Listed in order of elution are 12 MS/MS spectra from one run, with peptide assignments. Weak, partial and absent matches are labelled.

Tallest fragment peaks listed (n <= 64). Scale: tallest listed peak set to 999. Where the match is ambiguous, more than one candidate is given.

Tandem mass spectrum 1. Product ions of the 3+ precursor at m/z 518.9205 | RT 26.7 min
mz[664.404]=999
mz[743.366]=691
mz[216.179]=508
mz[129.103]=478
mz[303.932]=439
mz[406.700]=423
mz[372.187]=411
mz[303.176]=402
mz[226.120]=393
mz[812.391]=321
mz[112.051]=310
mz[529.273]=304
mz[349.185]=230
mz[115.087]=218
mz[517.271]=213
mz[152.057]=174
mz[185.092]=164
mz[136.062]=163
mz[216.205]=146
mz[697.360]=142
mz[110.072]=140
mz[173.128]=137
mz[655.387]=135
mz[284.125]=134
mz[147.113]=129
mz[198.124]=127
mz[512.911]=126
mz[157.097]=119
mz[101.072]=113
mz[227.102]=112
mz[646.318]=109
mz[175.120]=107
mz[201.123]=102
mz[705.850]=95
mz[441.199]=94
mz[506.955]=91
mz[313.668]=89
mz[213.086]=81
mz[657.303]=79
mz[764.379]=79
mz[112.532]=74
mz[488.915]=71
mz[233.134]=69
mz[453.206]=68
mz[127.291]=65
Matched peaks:
  175.120 y1 +R
  303.176 y2 +Q
  517.271 y4 +VN(+0.98)
  646.318 y5 +E
  743.366 y6 +P
  372.187 y6++
  529.273 b4
  313.668 b5++ +P
  697.360 b6 +A
  349.185 b6++
  812.391 b7 +D
  406.700 b7++
  512.911 prec-H2O+++
  284.125 int DPA
  441.199 int DPEV
  101.072 immonium Q
Proposed peptide: RKEDPADPEVN(+0.98)QR
Posterior probability: 98%
Modifications: deamidation on N11
Error: -2.4 ppm
Matched intensity: 40%
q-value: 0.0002

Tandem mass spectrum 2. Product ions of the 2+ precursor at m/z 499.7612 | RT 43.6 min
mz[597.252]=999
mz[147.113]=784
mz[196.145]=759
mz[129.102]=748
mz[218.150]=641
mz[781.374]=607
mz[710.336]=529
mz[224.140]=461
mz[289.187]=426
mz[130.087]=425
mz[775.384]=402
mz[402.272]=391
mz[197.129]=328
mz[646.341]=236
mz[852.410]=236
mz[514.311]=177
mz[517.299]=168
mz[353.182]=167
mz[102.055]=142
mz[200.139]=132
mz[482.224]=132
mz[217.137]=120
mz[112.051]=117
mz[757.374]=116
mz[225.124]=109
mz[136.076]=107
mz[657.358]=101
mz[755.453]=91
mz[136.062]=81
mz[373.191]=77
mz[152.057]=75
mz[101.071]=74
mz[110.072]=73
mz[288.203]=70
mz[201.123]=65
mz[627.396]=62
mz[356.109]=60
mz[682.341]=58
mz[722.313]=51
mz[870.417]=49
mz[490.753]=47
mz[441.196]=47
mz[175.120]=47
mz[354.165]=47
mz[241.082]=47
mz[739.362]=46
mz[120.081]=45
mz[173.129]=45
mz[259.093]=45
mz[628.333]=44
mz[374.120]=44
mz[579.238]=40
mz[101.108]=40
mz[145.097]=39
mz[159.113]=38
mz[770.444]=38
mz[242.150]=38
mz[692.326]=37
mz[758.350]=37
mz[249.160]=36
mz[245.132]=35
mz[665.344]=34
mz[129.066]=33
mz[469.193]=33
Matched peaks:
  147.113 y1 +K
  218.150 y2 +A
  289.187 y3 +A
  402.272 y4 +I
  517.299 y5 +D
  646.341 y6 +E
  757.374 y7 +E(-18.01)
  242.150 b2 +QL
  353.182 b3 +E(-18.01)
  482.224 b4 +E
  597.252 b5 +D
  710.336 b6 +I
  781.374 b7 +A
  852.410 b8 +A
  129.102 y1-H2O
  130.087 y1-NH3
  200.139 y2-H2O
  201.123 y2-NH3
  628.333 y6-H2O
  739.362 y7-H2O
  224.140 b2-H2O
  225.124 b2-NH3
  579.238 b5-H2O
  692.326 b6-H2O
  101.071 a1
  682.341 a6
  490.753 prec-H2O++
  241.082 int E(-18.01)E
  354.165 int LE(-18.01)E
  356.109 int E(-18.01)ED
  469.193 int LE(-18.01)ED
  101.108 immonium K
  102.055 immonium E
Proposed peptide: QLE(-18.01)EDIAAK
Posterior probability: 85%
Also possible: QLEE(-18.01)DIAAK (confidence 5%)
The fragments leave the site open.
Modifications: dehydration on E3
Error: -0.2 ppm
Matched intensity: 71%
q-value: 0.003

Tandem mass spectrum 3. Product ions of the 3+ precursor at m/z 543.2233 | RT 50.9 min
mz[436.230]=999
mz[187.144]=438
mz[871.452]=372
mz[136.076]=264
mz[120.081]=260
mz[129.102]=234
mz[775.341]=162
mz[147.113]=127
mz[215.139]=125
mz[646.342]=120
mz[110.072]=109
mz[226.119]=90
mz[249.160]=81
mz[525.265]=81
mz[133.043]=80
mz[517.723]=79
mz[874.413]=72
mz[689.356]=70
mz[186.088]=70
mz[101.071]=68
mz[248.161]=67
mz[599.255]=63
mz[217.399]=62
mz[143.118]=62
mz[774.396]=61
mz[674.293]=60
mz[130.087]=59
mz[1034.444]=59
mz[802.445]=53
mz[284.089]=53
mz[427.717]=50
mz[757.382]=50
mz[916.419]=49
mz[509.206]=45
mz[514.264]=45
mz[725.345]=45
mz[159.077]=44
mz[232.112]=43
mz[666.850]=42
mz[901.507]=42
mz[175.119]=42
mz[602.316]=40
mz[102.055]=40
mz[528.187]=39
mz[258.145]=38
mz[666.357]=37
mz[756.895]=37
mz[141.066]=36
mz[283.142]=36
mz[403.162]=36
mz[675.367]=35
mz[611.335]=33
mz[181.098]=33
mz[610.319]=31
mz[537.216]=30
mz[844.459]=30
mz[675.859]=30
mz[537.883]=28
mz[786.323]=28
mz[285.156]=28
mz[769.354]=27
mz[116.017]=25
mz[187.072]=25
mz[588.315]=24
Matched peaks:
  147.113 y1 +K
  248.161 y2 +T
  514.264 y4 +HE
  674.293 y5 +C(+57.02)
  775.341 y6 +T
  874.413 y7 +V
  1034.444 y8 +C(+57.02)
  517.723 y8++
  599.255 y9++ +Y
  187.072 b2 +GE
  284.089 b3 +D(-18.01)
  129.102 y1-H2O
  130.087 y1-NH3
  509.206 y8-NH3++
  159.077 a2
  537.216 prec-H2O+++
  528.187 int TC(+57.02)HE
  102.055 immonium E
  110.072 immonium H
  120.081 immonium F
  133.043 immonium C(cam)
  136.076 immonium Y
Proposed peptide: GED(-18.01)FYC(+57.02)VTC(+57.02)HETK
Posterior probability: 85%
Modifications: dehydration on D3, carbamidomethylation on C6 and carbamidomethylation on C9
Error: +2.3 ppm
Matched intensity: 35%
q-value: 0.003

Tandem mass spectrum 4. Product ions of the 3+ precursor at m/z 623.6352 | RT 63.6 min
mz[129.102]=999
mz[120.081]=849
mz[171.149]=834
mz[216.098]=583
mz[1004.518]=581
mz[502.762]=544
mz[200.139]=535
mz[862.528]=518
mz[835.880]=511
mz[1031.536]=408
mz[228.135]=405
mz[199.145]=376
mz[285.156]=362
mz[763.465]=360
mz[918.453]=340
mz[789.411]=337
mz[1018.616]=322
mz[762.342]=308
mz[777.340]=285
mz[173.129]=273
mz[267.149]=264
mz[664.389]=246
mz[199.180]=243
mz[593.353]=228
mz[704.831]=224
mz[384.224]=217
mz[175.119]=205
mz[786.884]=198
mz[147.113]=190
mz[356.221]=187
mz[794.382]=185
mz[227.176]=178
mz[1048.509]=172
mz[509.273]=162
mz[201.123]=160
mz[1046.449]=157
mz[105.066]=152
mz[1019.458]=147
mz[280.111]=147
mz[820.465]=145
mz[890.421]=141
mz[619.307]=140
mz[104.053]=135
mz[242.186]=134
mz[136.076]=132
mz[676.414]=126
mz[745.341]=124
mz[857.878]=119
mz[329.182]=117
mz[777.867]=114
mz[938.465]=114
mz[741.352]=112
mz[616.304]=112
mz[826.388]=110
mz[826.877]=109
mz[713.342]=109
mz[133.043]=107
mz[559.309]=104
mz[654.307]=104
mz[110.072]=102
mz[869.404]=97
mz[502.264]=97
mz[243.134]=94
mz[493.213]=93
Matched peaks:
  147.113 y1 +K
  267.149 y4++ +KEE
  1048.509 y9
  654.307 y11++ +MQ
  704.831 y12++ +T
  762.342 y13++ +N(+0.98)
  835.880 y14++ +F
  199.145 b2 +VV
  129.102 y1-H2O
  826.877 y14-H2O++
  171.149 a2
  104.053 immonium M
  120.081 immonium F
Proposed peptide: VVFN(+0.98)TMQSGQWGKEEK
Posterior probability: 90%
Modifications: deamidation on N4
Error: +3.4 ppm
Matched intensity: 31%
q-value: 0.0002

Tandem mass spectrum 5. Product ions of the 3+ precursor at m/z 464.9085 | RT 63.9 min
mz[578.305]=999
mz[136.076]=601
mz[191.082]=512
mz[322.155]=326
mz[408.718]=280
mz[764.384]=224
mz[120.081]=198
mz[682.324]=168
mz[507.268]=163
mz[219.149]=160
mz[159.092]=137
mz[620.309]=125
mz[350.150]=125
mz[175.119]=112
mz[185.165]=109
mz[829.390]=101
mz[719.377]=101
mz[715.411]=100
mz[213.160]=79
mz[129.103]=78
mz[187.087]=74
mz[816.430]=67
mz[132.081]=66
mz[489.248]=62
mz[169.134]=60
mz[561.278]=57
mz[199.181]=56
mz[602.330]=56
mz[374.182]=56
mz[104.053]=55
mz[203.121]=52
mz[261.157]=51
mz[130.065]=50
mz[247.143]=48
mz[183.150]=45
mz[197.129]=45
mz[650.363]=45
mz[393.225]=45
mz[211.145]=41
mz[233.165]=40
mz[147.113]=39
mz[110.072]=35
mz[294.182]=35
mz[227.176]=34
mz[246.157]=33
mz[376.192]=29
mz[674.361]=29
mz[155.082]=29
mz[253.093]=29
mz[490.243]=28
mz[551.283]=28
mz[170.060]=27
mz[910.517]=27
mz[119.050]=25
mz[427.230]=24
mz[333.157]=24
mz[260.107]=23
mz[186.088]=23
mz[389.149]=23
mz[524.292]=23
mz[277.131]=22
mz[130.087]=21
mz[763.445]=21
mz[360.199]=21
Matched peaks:
  175.119 y1 +R
  650.363 y5
  763.445 y6 +I
  910.517 y7 +F
  524.292 y8++ +H
  203.121 a2
  104.053 immonium M
  110.072 immonium H
  120.081 immonium F
Proposed peptide: MVN(+0.98)HFIAEFKR
Posterior probability: 60%

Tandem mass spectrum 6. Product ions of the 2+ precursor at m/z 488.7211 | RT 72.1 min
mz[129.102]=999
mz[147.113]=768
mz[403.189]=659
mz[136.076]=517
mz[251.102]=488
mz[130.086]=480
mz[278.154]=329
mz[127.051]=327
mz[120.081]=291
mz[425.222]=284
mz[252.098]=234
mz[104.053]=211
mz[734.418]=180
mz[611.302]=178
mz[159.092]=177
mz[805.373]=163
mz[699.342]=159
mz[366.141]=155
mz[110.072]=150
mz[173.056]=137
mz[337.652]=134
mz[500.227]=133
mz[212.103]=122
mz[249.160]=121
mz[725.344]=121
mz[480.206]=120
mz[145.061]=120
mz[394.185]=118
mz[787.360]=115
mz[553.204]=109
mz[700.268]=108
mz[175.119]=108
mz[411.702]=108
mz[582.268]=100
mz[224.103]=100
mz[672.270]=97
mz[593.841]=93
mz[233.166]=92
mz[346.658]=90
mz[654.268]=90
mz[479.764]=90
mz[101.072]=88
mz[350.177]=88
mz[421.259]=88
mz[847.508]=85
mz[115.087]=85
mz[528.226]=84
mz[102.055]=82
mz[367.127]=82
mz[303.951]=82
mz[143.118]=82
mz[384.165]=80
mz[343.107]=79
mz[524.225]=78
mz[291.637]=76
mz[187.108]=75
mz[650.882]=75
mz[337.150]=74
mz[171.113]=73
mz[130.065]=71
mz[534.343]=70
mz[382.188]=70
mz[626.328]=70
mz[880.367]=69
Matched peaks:
  147.113 y1 +K
  278.154 y2 +M
  425.222 y3 +F
  611.302 y4 +W
  725.344 y5 +N
  411.702 y6++ +P
  252.098 b3 +GD(-18.01)P
  366.141 b4 +N
  129.102 y1-H2O
  130.086 y1-NH3
  805.373 y6-NH3
  403.189 y6-NH3++
  127.051 a2
  224.103 a3
  480.206 prec-NH3++
  212.103 int PN
  104.053 immonium M
  120.081 immonium F
  159.092 immonium W
Proposed peptide: GD(-18.01)PNWFMK
Posterior probability: 85%
Modifications: dehydration on D2
Error: +0.4 ppm
Matched intensity: 53%
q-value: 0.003

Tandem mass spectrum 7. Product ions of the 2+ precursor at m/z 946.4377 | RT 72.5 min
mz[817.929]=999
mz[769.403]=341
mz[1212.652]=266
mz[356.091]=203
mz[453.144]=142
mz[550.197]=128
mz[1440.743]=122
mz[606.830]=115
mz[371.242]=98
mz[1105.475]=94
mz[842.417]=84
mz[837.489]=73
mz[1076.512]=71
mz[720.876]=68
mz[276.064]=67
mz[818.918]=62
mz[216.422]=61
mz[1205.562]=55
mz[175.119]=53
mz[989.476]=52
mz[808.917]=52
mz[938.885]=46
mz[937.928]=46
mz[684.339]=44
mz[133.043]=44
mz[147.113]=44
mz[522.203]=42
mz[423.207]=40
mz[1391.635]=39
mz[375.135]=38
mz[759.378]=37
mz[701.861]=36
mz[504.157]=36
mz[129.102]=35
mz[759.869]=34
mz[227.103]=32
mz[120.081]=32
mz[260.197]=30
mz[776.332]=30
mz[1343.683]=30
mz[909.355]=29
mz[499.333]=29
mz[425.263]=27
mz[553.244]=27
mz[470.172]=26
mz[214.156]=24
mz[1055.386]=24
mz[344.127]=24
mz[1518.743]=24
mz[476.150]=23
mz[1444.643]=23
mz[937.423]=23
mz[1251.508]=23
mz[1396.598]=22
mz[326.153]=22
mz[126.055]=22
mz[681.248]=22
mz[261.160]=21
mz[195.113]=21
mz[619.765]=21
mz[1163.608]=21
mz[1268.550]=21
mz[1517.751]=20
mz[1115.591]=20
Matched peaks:
  147.113 y1 +K
  260.197 y2 +L
  837.489 y7
  701.861 y12++
  1517.751 y13 +N(+0.98)
  759.378 y13++
  808.917 y14++ +V
  276.064 b2 +C(+57.02)D
  375.135 b3 +V
  1055.386 b9
  1251.508 b11 +PV
  129.102 y1-H2O
  133.043 a1
  937.423 prec-H2O++
  937.928 prec-NH3++
  120.081 immonium F
  1518.743 y13 isotope
Proposed peptide: C(+57.02)DVN(+0.98)GQNEHPVFAYLK
Posterior probability: 80%

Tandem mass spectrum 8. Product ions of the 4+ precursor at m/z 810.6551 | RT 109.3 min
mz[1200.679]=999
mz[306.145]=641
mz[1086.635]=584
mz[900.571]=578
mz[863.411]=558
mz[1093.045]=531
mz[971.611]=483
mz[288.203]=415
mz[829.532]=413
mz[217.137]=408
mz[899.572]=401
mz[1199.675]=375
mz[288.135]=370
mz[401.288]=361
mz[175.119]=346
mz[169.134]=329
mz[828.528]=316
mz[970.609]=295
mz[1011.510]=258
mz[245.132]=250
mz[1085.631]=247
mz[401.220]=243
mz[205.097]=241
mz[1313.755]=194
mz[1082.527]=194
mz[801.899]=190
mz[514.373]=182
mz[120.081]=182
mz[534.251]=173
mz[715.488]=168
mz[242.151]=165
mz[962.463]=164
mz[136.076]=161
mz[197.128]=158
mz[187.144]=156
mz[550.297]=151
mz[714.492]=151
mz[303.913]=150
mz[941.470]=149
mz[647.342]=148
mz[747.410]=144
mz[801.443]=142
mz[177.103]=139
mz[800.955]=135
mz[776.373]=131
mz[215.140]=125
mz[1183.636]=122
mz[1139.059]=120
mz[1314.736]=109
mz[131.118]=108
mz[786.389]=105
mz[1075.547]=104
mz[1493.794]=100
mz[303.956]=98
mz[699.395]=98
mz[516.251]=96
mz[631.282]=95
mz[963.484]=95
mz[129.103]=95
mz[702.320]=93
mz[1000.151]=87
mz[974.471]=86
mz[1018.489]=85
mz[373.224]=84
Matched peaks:
  175.119 y1 +R
  534.251 y4 +ETE
  647.342 y5 +L
  776.373 y6 +E
  863.411 y7 +S
  962.463 y8 +V
  1075.547 y9 +L
  242.151 b2 +LQ
  1018.489 b18++
  1082.527 b19++ +Q
  1139.059 b20++ +L
  516.251 y4-H2O
  699.395 y12-H2O++
  120.081 immonium F
  136.076 immonium Y
Proposed peptide: LQDFYDSTAGKFSHPEIVQLVSELETER at M+1
Posterior probability: 90%
Modifications: none
Matched intensity: 18%
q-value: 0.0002

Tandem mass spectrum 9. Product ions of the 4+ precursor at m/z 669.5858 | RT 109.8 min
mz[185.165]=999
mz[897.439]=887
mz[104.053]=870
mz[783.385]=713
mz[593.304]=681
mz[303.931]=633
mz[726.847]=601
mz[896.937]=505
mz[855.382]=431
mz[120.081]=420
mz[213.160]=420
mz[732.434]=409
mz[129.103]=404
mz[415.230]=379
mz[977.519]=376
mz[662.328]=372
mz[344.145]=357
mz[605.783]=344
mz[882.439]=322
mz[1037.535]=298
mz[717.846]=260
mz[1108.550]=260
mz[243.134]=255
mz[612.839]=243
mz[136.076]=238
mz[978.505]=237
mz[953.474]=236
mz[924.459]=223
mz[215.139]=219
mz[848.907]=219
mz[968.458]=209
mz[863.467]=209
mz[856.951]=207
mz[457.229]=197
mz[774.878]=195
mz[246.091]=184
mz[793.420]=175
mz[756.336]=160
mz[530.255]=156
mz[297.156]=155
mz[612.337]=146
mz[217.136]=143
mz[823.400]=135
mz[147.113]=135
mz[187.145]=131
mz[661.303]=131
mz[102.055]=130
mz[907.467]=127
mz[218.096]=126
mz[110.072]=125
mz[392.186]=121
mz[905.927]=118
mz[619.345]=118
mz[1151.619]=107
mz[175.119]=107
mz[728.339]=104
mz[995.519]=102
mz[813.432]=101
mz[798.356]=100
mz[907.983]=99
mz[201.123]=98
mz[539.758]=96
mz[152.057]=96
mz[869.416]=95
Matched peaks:
  147.113 y1 +K
  415.230 y5
  530.255 y6 +D
  661.303 y7 +M
  798.356 y8 +H
  855.382 y9 +G
  968.458 y10 +L
  605.783 y12++ +NQ
  662.328 y13++ +L
  726.847 y14++ +E
  783.385 y15++ +L
  848.907 y16++ +M
  905.927 y17++ +N
  619.345 b5
  732.434 b6 +L
  863.467 b7 +M
  977.519 b8 +N
  1108.550 b9 +M
  129.103 y1-H2O
  539.758 y11-H2O++
  717.846 y14-H2O++
  774.878 y15-NH3++
  896.937 y17-H2O++
  185.165 int VL-CO
  213.160 int VL
  215.139 int LE-CO
  218.096 int MN-CO
  243.134 int LE
  246.091 int MN
  102.055 immonium E
  104.053 immonium M
  110.072 immonium H
  136.076 immonium Y
  897.439 y17-H2O++ isotope
Proposed peptide: KVLYDLMNMLELNQLGHMDGPGGK at M+2
Posterior probability: 99%
Modifications: none
Matched intensity: 64%
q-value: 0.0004

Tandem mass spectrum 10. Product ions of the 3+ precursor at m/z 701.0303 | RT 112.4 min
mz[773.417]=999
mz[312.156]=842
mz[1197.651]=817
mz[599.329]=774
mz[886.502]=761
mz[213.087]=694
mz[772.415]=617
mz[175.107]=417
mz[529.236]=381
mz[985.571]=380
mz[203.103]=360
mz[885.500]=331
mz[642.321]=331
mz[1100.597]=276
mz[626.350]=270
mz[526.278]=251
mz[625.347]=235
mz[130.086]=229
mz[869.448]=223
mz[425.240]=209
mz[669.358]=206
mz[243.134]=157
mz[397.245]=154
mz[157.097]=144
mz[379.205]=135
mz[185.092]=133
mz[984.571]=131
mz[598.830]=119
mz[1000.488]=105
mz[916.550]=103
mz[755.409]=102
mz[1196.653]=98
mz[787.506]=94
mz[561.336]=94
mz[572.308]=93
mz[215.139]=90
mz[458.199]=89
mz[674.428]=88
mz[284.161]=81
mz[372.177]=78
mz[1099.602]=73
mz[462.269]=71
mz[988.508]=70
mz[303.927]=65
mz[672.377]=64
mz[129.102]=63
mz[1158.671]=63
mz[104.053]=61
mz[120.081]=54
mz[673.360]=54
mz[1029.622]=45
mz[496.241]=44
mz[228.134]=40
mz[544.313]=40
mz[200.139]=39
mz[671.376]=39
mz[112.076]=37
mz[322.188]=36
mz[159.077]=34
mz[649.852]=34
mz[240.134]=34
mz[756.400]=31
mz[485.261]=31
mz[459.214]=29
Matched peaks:
  458.199 y4
  529.236 y5 +A
  642.321 y6 +L
  755.409 y7 +L
  869.448 y8 +N
  1000.488 y9 +M
  988.508 b9
  240.134 b2-H2O
  104.053 immonium M
  120.081 immonium F
Proposed peptide: EKFSPLTANLMNLLAEN(-17.03)GR
Posterior probability: 35%

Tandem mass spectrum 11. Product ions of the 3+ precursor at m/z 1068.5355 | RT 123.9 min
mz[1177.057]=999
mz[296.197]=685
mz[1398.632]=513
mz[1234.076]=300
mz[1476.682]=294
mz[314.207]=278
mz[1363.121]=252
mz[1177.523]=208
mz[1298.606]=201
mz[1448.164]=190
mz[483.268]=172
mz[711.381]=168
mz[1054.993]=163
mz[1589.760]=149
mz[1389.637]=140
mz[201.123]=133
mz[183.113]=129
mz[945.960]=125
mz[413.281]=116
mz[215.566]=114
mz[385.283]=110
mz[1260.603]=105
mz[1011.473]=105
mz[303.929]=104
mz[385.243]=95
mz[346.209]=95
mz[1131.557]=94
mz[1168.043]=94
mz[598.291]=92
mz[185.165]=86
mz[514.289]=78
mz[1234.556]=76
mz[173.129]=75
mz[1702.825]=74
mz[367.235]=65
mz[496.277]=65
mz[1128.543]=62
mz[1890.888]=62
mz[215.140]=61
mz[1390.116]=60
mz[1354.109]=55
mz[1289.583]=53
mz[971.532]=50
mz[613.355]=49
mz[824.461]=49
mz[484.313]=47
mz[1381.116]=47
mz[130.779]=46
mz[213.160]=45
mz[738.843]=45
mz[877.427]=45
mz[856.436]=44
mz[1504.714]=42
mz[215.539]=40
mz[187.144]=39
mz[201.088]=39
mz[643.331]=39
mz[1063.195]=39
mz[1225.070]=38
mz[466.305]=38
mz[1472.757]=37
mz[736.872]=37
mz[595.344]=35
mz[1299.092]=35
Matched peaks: none made
Proposed peptide: no reliable match

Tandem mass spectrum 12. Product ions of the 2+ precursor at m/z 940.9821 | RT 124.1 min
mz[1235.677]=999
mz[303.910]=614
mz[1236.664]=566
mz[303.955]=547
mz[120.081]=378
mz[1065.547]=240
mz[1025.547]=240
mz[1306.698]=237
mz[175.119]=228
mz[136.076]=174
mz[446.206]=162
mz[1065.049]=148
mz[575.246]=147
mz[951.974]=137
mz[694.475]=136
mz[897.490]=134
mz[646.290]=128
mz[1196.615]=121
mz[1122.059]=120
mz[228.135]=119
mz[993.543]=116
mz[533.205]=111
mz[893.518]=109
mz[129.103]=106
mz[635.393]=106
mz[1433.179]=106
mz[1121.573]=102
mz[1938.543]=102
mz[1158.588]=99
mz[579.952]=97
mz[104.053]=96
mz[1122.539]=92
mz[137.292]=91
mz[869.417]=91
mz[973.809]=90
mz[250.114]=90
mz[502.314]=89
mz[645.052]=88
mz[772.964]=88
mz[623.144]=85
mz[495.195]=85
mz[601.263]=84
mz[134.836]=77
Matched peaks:
  175.119 y1 +R
  635.393 y5
  897.490 y7 +FD
  1025.547 y9 +GA
  1235.677 y11 +PL
  1306.698 y12 +A
  228.135 b2 +LN
  446.206 b3 +W(+31.99)
  575.246 b4 +E
  646.290 b5 +A
  533.205 int NW(+31.99)EA
  120.081 immonium F
Proposed peptide: LNW(+31.99)EAPLGAFDSFLLR
Posterior probability: 90%
Modifications: dioxidation on W3
Error: +1.5 ppm
Matched intensity: 38%
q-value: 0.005

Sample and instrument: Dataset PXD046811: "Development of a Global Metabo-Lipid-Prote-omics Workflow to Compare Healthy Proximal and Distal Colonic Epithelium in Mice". Organism(s): Mus musculus. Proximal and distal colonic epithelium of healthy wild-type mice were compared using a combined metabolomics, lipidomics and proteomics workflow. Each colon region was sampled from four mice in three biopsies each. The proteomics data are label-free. Conditions of this sample: genotype: wild type; health: healthy. The proteins had been digested by trypsin. Fragmentation was carried out by HCD, with Q Exactive HF-X as the instrument.